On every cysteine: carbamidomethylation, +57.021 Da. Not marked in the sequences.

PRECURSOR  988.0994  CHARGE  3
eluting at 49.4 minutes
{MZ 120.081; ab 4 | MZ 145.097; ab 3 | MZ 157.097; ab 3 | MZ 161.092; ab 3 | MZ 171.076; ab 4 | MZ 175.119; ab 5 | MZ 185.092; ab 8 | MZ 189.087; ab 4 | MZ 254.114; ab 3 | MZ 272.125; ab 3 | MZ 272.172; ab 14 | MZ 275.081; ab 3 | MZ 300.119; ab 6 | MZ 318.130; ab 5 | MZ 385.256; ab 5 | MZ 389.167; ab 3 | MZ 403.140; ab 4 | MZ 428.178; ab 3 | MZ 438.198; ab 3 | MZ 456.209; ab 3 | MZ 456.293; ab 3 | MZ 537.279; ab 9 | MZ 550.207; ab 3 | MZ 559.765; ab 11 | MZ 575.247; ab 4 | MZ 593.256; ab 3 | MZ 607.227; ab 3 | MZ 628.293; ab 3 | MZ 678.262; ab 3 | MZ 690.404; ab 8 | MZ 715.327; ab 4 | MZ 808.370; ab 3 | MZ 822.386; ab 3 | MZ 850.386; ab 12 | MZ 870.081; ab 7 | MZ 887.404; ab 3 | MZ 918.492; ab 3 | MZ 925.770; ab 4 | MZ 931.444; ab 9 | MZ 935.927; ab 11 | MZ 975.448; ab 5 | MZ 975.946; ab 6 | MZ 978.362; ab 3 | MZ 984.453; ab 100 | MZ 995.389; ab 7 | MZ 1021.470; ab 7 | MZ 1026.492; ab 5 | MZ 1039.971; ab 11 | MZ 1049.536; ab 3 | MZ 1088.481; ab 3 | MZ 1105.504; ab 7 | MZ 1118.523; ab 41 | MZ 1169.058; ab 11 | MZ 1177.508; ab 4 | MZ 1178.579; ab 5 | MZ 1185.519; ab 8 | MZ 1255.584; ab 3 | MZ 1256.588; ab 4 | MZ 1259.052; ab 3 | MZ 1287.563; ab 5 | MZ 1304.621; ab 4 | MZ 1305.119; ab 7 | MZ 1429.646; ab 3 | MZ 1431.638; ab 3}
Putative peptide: TSEAGFCNQPPSAWSSHPPTGNDQAYR
How sure: confident, 99%
Also possible: none found
Modifications: only the fixed ones; Molecular formula: C126H180N38O44S; Mass error: +0.9 ppm; Explained intensity: 71%; Backbone bonds with an ion: 16 of 26; Protein match: Junctional cadherin 5-associated protein (JCAD, Q9P266); Protein positions: 90-116; Taxon: Homo sapiens; Stretches of unproven order: T1-S2, N8-Q9, S12-A13, P19-D23, Q24-Y26
What each peak is: 175.119 = y1 +R, 537.279 = y4 +QAY, 1021.470 = y9, 1118.523 = y10 +P, 559.765 = y10^2+, 1255.584 = y11 +H, 628.293 = y11^2+, 1429.646 = y13 +SS, 715.327 = y13^2+, 808.370 = y14^2+ +W, 887.404 = y16^2+ +SA, 935.927 = y17^2+ +P, 984.453 = y18^2+ +P, 1105.504 = y20^2+ +NQ, 1185.519 = y21^2+ +C, 1259.052 = y22^2+ +F, 1287.563 = y23^2+ +G, 189.087 = b2 +TS, 318.130 = b3 +E, 389.167 = b4 +A, 593.256 = b6 +GF, 995.389 = b9 +CNQ, 975.448 = y18-18^2+, 975.946 = y18-17^2+, 1039.971 = y19-17^2+, 171.076 = b2-18, 300.119 = b3-18, 428.178 = b5-18, 575.247 = b6-18, 978.362 = b9-17, 161.092 = a2, 157.097 = internal PS-28, 185.092 = internal PS, 275.081 = internal CN, 403.140 = internal CNQ, 550.207 = internal FCNQ, 120.081 = imm F, 1256.588 = y11 isotope

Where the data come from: This one is from Homo sapiens. Sample conditions: material: kidney tissue; method: LC-MS/MS, Q Exactive HF. Enzyme: trypsin. MS2 fragmentation method: HCD.